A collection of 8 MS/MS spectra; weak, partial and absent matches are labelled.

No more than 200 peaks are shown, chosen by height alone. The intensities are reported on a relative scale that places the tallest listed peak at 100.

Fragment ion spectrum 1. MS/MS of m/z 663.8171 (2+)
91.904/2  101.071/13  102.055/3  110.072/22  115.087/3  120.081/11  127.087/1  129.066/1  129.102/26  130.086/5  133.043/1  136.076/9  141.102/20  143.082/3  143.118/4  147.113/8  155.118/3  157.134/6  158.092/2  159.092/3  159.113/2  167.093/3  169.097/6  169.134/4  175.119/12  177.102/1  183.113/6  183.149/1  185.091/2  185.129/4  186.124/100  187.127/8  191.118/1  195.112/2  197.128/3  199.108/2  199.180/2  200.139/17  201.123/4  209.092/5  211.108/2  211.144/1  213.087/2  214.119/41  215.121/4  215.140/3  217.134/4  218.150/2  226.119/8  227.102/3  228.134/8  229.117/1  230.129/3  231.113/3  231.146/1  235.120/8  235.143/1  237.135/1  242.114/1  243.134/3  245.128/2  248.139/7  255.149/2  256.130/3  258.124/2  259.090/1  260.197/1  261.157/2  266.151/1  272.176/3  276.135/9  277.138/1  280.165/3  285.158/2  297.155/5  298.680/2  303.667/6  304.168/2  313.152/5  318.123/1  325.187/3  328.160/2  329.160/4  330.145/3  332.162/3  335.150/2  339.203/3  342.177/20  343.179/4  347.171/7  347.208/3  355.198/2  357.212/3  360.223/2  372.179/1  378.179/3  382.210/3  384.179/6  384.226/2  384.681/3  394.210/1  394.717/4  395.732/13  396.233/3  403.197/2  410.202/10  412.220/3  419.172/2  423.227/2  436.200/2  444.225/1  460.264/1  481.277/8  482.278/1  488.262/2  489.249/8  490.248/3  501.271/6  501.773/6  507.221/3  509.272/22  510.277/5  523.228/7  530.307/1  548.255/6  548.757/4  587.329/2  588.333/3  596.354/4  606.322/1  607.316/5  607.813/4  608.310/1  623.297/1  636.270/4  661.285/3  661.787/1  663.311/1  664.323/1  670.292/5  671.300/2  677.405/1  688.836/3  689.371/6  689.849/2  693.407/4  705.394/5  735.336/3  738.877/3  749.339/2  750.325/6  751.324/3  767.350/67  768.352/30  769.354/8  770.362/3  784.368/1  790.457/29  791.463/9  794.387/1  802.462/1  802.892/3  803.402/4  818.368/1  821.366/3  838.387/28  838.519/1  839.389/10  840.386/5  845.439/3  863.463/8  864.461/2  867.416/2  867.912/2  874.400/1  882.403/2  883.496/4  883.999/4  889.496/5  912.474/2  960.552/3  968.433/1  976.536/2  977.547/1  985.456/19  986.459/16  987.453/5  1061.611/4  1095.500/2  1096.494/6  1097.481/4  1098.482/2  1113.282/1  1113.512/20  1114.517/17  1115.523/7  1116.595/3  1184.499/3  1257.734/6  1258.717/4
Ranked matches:
- [Carbamidomethyl]-GVQFAPFSTC[Carbamidomethyl]R | more likely than not
Annotation: 101.071 [imm. Q], 120.081 [imm. F], 133.043 [imm. C(cam)], 141.102 [int AP-28], 158.092 [y1-17], 169.097 [int AP], 175.119 [y1], 186.124 [a2], 187.127 [a2+i], 200.139 [int VQ-28], 214.119 [b2], 215.121 [b2+i], 217.134 [int PF-28], 228.134 [int VQ], 245.128 [int PF], 248.139 [int QF-28], 276.135 [int QF], 277.138 [int QF+i], 318.123 [y2-17], 332.162 [int PFS], 335.150 [y2], 342.177 [b3], 343.179 [b3+i], 347.171 [int QFA], 384.179 [y6(2+)], 384.681 [y6(2+)+i], 403.197 [int APFS], 419.172 [y3-17], 436.200 [y3], 444.225 [int QFAP], 489.249 [b4], 490.248 [b4+i], 523.228 [y4], 548.255 [y9-18(2+)], 548.757 [y9-18(2+)+i], 670.292 [y5], 671.300 [y5+i], 749.339 [y6-18], 750.325 [y6-17], 751.324 [y6-17+i], 767.350 [y6], 768.352 [y6+i], 769.354 [y6+2i], 770.362 [y6+3i], 821.366 [y7-17], 838.387 [y7], 839.389 [y7+i], 840.386 [y7+2i], 968.433 [y8-17], 985.456 [y8], 986.459 [y8+i], 1095.500 [y9-18], 1096.494 [y9-17], 1113.512 [y9], 1114.517 [y9+i], 1115.523 [y9+2i]

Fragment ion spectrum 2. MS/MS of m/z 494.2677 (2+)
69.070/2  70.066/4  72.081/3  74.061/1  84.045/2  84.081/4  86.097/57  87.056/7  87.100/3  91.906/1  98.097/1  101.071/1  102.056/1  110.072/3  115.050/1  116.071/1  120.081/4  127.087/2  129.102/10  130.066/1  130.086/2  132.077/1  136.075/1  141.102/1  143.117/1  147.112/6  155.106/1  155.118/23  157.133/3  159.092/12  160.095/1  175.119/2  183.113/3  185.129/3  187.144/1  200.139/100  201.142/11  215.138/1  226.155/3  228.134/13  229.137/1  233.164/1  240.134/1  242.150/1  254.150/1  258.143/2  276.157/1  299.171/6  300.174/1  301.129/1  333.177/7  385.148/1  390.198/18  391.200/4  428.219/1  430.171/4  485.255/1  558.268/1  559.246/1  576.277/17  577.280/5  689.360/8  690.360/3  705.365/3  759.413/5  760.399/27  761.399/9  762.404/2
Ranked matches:
- [Carbamidomethyl]-GIALWGGEK | more likely than not
Annotation: 84.045 [imm. E-18], 84.081 [imm. K-17], 86.097 [imm. L/I], 87.056 [a1], 87.100 [imm. L/I+i], 102.056 [imm. E], 115.050 [b1], 129.102 [y1-18], 130.086 [y1-17], 147.112 [y1], 157.133 [int IA-28], 159.092 [imm. W], 160.095 [imm. W+i], 185.129 [int IA], 200.139 [a2], 201.142 [a2+i], 228.134 [b2], 229.137 [b2+i], 258.143 [y2-18], 276.157 [y2], 299.171 [b3], 300.174 [b3+i], 301.129 [int WGG], 333.177 [y3], 390.198 [y4], 391.200 [y4+i], 430.171 [int WGGE], 558.268 [y5-18], 559.246 [y5-17], 576.277 [y5], 577.280 [y5+i], 689.360 [y6], 690.360 [y6+i], 760.399 [y7], 761.399 [y7+i], 762.404 [y7+2i]

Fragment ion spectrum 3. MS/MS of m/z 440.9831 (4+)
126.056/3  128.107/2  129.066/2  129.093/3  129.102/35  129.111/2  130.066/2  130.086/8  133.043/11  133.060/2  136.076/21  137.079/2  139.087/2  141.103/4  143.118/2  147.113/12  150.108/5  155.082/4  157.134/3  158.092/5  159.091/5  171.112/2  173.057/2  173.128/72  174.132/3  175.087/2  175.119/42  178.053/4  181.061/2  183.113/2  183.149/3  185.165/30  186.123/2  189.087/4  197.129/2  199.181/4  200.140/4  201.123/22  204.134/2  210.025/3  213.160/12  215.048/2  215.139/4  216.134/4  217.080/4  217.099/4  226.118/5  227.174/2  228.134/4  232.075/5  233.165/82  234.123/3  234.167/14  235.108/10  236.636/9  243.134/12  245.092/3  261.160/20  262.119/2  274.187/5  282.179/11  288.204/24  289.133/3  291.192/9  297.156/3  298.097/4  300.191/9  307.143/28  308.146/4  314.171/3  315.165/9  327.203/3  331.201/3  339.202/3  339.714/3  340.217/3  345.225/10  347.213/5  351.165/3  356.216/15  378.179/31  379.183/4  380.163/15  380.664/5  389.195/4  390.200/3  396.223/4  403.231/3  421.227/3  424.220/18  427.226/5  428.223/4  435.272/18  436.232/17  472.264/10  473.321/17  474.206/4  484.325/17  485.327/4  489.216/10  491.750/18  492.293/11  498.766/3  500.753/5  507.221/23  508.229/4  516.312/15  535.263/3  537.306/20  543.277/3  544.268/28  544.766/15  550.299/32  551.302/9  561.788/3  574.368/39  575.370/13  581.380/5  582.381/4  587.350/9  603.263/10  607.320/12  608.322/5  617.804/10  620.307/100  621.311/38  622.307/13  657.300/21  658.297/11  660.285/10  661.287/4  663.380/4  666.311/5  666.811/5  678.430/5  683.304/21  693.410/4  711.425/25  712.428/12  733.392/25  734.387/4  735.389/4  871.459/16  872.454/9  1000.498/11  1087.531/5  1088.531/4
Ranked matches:
- VLSLNFSEC[Carbamidomethyl]HTK[Carbamidomethyl]IR | more likely than not
Annotation: 133.043 [imm. C(cam)], 158.092 [y1-17], 175.119 [y1], 185.165 [a2], 213.160 [b2], 282.179 [b3-18], 288.204 [y2], 297.156 [int SLN-18], 300.191 [b3], 315.165 [int SLN], 347.213 [y5-18(2+)], 356.216 [y5(2+)], 427.226 [y6-18(2+)], 436.232 [y6(2+)], 473.321 [y3], 491.750 [y7-18(2+)], 500.753 [y7(2+)], 535.263 [y8-18(2+)], 544.268 [y8(2+)], 544.766 [y8(2+)+i], 574.368 [y4], 575.370 [y4+i], 617.804 [y9(2+)], 666.311 [y10-17(2+)], 666.811 [y10-17(2+)+i], 693.410 [y5-18], 711.425 [y5], 712.428 [y5+i], 871.459 [y6], 1000.498 [y7], 1087.531 [y8], 1088.531 [y8+i]

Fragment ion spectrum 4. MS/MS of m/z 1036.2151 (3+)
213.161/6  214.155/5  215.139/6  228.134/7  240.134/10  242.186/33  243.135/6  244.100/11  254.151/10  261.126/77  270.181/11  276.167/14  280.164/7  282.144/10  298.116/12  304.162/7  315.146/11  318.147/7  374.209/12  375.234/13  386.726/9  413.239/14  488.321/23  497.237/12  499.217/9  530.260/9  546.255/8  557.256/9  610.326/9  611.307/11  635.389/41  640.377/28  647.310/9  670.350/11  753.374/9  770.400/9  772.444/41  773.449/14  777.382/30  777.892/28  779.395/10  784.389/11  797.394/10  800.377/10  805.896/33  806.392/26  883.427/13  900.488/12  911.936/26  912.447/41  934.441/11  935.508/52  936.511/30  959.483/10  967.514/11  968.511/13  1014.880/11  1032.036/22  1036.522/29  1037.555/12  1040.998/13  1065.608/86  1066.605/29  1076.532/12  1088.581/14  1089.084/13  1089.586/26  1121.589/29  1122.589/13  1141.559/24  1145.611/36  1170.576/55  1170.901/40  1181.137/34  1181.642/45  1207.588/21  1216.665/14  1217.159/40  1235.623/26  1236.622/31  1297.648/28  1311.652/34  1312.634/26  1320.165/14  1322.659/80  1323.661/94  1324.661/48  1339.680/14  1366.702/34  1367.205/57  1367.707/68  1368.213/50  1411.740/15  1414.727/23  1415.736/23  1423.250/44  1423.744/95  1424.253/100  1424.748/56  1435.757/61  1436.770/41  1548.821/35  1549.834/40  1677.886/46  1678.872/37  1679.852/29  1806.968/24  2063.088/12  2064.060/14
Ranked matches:
- IM[Oxidation]LGDEAALLEQKELLSNWYHFLVTR as its M+1 isotope | almost certain
Formula: C142H221N35O41S; Matched intensity: 55%; Cleavages seen: 18 of 25
Annotation: 261.126 [b2], 276.167 [y2], 318.147 [int M[Oxidation]LG], 374.209 [b3], 375.234 [y3], 386.726 [y6(2+)], 488.321 [y4], 546.255 [b5], 635.389 [y5], 753.374 [b8-64], 772.444 [y6], 773.449 [y6+i], 779.395 [b14(2+)], 912.447 [b9-18], 935.508 [y7], 936.511 [y7+i], 967.514 [y15(2+)], 1032.036 [y16(2+)], 1088.581 [y17(2+)], 1089.084 [y17(2+)+i], 1089.586 [y17(2+)+2i], 1121.589 [y8], 1122.589 [y8+i], 1235.623 [y9], 1236.622 [y9+i], 1322.659 [y10], 1323.661 [y10+i], 1324.661 [y10+2i], 1366.702 [y23(2+)], 1367.205 [y23(2+)+i], 1367.707 [y23(2+)+2i], 1368.213 [y23(2+)+3i], 1414.727 [y24-17(2+)], 1423.250 [y24(2+)], 1423.744 [y24(2+)+i], 1424.253 [y24(2+)+2i], 1424.748 [y24(2+)+3i], 1435.757 [y11], 1436.770 [y11+i], 1548.821 [y12], 1549.834 [y12+i], 1677.886 [y13], 2063.088 [y16]

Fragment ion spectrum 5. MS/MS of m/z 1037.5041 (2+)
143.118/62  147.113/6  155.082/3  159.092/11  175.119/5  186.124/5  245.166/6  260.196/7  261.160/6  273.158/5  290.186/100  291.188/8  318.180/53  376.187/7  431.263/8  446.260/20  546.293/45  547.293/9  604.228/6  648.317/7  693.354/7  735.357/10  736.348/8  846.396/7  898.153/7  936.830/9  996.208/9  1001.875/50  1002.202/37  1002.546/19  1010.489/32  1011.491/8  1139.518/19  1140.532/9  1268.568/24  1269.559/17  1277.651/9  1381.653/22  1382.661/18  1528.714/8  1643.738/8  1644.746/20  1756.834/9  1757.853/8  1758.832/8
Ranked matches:
- [Carbamidomethyl]-LFLDFLEEFQSSDGEIK | more likely than not
Annotation: 143.118 [a1], 147.113 [y1], 260.196 [y2], 261.160 [int FL], 290.186 [a2], 291.188 [a2+i], 318.180 [b2], 376.187 [int FLD], 431.263 [b3], 446.260 [y4], 546.293 [b4], 547.293 [b4+i], 648.317 [y6], 693.354 [b5], 735.357 [y7], 846.396 [y8-17], 1010.489 [y9], 1011.491 [y9+i], 1139.518 [y10], 1268.568 [y11], 1381.653 [y12], 1382.661 [y12+i], 1528.714 [y13], 1643.738 [y14], 1756.834 [y15]

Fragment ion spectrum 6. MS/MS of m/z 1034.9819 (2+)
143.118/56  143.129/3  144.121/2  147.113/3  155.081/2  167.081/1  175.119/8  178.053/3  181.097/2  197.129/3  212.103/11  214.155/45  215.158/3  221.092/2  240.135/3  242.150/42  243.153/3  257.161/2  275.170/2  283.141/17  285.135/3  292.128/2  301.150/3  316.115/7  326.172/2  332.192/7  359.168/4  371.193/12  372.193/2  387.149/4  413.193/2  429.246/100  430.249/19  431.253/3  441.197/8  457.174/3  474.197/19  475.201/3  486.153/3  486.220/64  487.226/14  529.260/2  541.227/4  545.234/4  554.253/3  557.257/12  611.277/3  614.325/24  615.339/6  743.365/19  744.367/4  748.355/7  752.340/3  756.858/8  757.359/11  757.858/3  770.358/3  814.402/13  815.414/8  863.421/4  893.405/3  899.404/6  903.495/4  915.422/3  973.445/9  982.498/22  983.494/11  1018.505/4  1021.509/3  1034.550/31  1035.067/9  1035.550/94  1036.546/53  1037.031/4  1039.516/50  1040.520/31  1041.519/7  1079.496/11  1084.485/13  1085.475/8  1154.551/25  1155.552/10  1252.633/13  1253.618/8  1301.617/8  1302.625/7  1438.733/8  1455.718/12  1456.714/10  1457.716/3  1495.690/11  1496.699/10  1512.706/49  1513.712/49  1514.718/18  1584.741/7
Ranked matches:
- [Carbamidomethyl]-LAEDAPNFDGPAAEGQPGQK | more likely than not
Annotation: 143.118 [a1], 144.121 [a1+i], 147.113 [y1], 155.081 [int GP], 212.103 [int PN], 214.155 [a2], 215.158 [a2+i], 240.135 [int PAA], 242.150 [b2], 243.153 [b2+i], 257.161 [y2-18], 275.170 [y2], 283.141 [int APN], 316.115 [int AED], 332.192 [y3], 359.168 [int PNF], 371.193 [b3], 372.193 [b3+i], 387.149 [int AEDA], 429.246 [y4], 430.249 [y4+i], 431.253 [y4+2i], 474.197 [int PNFD], 475.201 [int PNFD+i], 486.220 [b4], 487.226 [b4+i], 529.260 [a5], 554.253 [int PAAEGQ], 557.257 [b5], 614.325 [y6], 743.365 [y7], 744.367 [y7+i], 756.858 [y15(2+)], 757.359 [y15(2+)+i], 757.858 [y15(2+)+2i], 814.402 [y8], 915.422 [b8], 982.498 [y10], 983.494 [y10+i], 1021.509 [y11-18], 1039.516 [y11], 1040.520 [y11+i], 1041.519 [y11+2i], 1154.551 [y12], 1155.552 [y12+i], 1301.617 [y13], 1302.625 [y13+i], 1495.690 [y15-17], 1496.699 [y15-17+i], 1512.706 [y15], 1513.712 [y15+i], 1514.718 [y15+2i]

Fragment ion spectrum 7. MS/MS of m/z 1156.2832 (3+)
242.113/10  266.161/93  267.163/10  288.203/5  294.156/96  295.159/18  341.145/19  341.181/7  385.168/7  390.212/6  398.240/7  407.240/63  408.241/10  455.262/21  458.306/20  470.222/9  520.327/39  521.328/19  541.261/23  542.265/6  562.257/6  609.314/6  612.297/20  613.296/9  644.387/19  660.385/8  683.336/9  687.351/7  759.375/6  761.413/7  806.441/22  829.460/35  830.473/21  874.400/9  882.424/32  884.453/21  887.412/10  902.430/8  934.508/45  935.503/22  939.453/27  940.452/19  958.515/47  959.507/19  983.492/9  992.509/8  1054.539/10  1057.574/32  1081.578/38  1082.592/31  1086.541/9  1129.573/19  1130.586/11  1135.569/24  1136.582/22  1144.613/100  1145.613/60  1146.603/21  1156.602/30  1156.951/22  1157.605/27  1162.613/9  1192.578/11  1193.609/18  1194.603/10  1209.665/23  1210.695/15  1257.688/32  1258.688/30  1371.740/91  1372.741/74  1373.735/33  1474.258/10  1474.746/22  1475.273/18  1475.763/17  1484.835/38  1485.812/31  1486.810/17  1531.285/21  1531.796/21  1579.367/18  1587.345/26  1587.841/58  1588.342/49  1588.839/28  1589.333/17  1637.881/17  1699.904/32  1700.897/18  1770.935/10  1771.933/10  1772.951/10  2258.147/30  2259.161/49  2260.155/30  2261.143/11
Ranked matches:
- [Carbamidomethyl]-HVILGTQQFKPNEFASQINLSVENAWGILR | about even
- H[Carbamidomethyl]VILGTQQFKPNEFASQINLSVENAWGILR | less likely
These differ only in where the modification sits.
Annotation for the leading candidate: 266.161 [a2], 267.163 [a2+i], 288.203 [y2], 294.156 [b2], 295.159 [b2+i], 341.145 [int PNE], 407.240 [b3], 408.241 [b3+i], 458.306 [y4], 520.327 [b4], 521.328 [b4+i], 644.387 [y5], 660.385 [b6-18], 806.441 [b7], 829.460 [y7], 884.453 [b15(2+)], 934.508 [b8], 935.503 [b8+i], 958.515 [y8], 983.492 [b17-17(2+)], 1057.574 [y9], 1081.578 [b9], 1129.573 [y20(2+)], 1144.613 [y10], 1145.613 [y10+i], 1193.609 [y21(2+)], 1209.665 [b10], 1257.688 [y11], 1258.688 [y11+i], 1371.740 [y12], 1372.741 [y12+i], 1373.735 [y12+2i], 1474.258 [y26(2+)], 1484.835 [y13], 1587.345 [y28(2+)], 1587.841 [y28(2+)+i], 1588.342 [y28(2+)+2i], 1588.839 [y28(2+)+3i], 1637.881 [b29-18(2+)], 1699.904 [y15], 1700.897 [y15+i], 1770.935 [y16], 1771.933 [y16+i], 1772.951 [y16+2i], 2258.147 [y20], 2259.161 [y20+i], 2260.155 [y20+2i], 2261.143 [y20+3i]

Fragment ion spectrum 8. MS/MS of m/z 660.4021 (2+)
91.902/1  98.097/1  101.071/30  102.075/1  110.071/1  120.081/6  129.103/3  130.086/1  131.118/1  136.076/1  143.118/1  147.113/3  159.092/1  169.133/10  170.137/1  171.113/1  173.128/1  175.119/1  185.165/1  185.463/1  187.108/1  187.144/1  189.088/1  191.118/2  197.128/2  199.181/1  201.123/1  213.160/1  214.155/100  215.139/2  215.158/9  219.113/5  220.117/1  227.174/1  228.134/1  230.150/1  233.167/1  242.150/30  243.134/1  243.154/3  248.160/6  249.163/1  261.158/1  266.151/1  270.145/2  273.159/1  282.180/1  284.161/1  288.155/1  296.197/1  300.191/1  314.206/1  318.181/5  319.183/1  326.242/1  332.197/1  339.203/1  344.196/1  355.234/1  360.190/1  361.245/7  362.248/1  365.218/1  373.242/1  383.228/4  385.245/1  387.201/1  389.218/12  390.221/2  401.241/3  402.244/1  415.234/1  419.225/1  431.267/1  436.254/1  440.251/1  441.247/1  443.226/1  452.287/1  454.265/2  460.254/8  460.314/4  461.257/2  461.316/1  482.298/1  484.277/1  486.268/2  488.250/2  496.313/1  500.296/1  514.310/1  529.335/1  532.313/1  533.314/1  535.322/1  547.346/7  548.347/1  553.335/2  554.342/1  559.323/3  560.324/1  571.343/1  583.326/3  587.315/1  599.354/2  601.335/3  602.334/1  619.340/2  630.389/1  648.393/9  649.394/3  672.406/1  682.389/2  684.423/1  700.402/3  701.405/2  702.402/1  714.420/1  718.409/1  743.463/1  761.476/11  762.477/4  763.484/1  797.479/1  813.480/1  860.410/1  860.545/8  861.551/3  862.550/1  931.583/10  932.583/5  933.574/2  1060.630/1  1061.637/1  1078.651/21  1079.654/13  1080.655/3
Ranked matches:
- [Carbamidomethyl]-AIFAVLTSVLTK | more likely than not
Annotation: 101.071 [a1], 102.075 [a1+i], 120.081 [imm. F], 129.103 [y1-18], 130.086 [y1-17], 143.118 [int AV-28], 147.113 [y1], 171.113 [int AV], 185.165 [int VL-28], 187.108 [int SV], 187.144 [int LT-28], 189.088 [int TS], 191.118 [int FA-28], 197.128 [int LT-18], 213.160 [int VL], 214.155 [a2], 215.139 [int LT], 215.158 [a2+i], 219.113 [int FA], 220.117 [int FA+i], 230.150 [y2-18], 233.167 [int IF-28], 242.150 [b2], 243.154 [b2+i], 248.160 [y2], 249.163 [y2+i], 261.158 [int IF], 270.145 [int TSV-18], 282.180 [int SVL-18], 288.155 [int TSV], 296.197 [int VLT-18], 300.191 [int SVL], 314.206 [int VLT], 318.181 [int FAV], 319.183 [int FAV+i], 332.197 [int IFA], 361.245 [y3], 362.248 [y3+i], 385.245 [int AVLT], 389.218 [b3], 390.221 [b3+i], 401.241 [int VLTS], 402.244 [int VLTS+i], 431.267 [int IFAV], 460.254 [b4], 460.314 [y4], 461.257 [b4+i], 461.316 [y4+i], 529.335 [y5-18], 547.346 [y5], 548.347 [y5+i], 559.323 [b5], 560.324 [b5+i], 648.393 [y6], 649.394 [y6+i], 672.406 [b6], 743.463 [y7-18], 761.476 [y7], 762.477 [y7+i], 763.484 [y7+2i], 860.545 [y8], 861.551 [y8+i], 862.550 [y8+2i], 931.583 [y9], 932.583 [y9+i], 1060.630 [y10-18], 1061.637 [y10-18+i], 1078.651 [y10], 1079.654 [y10+i], 1080.655 [y10+2i]

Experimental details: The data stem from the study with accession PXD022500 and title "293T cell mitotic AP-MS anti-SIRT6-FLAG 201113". The material is from Homo sapiens. Paclitaxel-arrested 293T cells lysed, anti-FLAG immunoprecipitation, SDS-PAGE, in-gel tryptic digestion; nano-LC C18 120 min gradient, Q Exactive HF-X DDA, ion trap CID MS/MS; Sequest HT/Proteome Discoverer and SAINT scoring. Proteolysis: trypsin. The peptide ions were fragmented by HCD.